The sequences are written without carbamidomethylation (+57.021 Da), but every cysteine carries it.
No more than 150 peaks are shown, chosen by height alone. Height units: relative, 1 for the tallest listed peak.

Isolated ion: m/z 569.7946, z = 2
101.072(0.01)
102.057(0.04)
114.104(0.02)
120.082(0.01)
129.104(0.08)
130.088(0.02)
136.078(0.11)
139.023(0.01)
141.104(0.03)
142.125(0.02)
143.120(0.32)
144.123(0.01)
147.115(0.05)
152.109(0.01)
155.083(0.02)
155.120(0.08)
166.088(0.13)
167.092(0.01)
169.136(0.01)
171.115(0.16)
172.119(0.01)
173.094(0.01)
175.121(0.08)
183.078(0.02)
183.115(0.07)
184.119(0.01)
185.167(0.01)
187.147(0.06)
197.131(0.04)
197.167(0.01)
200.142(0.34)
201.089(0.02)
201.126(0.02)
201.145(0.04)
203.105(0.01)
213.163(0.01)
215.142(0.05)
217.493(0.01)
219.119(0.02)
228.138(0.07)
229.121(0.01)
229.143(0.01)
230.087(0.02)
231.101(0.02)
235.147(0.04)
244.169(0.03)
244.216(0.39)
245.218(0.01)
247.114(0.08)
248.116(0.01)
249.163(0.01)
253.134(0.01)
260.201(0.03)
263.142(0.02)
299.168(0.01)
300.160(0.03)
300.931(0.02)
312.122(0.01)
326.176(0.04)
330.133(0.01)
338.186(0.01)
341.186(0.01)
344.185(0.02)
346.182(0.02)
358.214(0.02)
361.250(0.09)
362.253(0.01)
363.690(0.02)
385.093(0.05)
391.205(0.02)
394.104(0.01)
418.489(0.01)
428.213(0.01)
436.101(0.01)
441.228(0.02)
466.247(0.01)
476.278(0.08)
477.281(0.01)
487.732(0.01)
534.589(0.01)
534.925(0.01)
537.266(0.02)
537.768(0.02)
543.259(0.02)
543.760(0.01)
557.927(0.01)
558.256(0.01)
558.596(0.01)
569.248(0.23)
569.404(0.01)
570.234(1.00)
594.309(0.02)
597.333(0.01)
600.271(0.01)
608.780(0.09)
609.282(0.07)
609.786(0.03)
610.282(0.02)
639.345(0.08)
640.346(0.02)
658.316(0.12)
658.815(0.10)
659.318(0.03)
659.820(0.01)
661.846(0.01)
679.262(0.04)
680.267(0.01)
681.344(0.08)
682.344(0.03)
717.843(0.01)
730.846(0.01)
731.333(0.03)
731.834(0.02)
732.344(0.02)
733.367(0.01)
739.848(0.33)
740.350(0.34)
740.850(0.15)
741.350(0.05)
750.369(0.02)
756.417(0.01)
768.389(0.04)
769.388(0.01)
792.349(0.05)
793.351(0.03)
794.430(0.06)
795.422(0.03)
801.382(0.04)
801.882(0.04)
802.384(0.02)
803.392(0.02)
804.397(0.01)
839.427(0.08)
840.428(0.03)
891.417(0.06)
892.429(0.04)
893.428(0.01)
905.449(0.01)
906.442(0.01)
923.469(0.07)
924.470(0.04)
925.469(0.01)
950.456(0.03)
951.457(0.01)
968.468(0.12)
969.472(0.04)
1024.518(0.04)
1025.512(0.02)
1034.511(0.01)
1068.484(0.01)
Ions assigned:
- 147.115: y1 +K
- 260.201: y2 +L
- 361.250: y3 +T
- 476.278: y4 +N(+0.98)
- 639.345: y5 +Y
- 768.389: y6 +E
- 839.427: y7 +A
- 968.468: y8 +E
- 171.115: b2 +AV
- 300.160: b3 +E
- 129.104: y1-H2O
- 130.088: y1-NH3
- 950.456: y8-H2O
- 143.120: a2
- 312.122: internal-EAE-H2O
- 330.133: internal-EAE
- 102.057: Imm-E
- 136.078: Imm-Y
- 144.123: a2 isotope
- 172.119: b2 isotope
- 362.253: y3 isotope
- 477.281: y4 isotope
- 640.346: y5 isotope
- 769.388: y6 isotope
- 840.428: y7 isotope
- 951.457: y8-H2O isotope
- 969.472: y8 isotope
Best match: AVEAEYN(+0.98)TLK
Estimated probability: 99%
Also possible: -
Modifications: deamidation on N7
Elemental formula: C50H79N11O19
Calculated mass: 1137.5554 Da
Precursor mass error: +16.9 ppm
Matched intensity: 21%
Bonds covered: 8 of 9
From protein: Foldase protein PrsA (prsA, A0AAW9K2S6)
Location: 74-83
Protein's organism: Carnobacterium maltaromaticum
Measured neutral mass: 1137.575 Da
Order taken from the database: A1-V2

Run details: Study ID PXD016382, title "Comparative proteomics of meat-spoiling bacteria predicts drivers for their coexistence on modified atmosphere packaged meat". Sample conditions: material: bacterial cells; medium: meat simulation medium; time: exponential growth phase. The enzyme used for digestion was trypsin. The peptide ions were fragmented by HCD; the mass spectrometer was Q Exactive HF-X.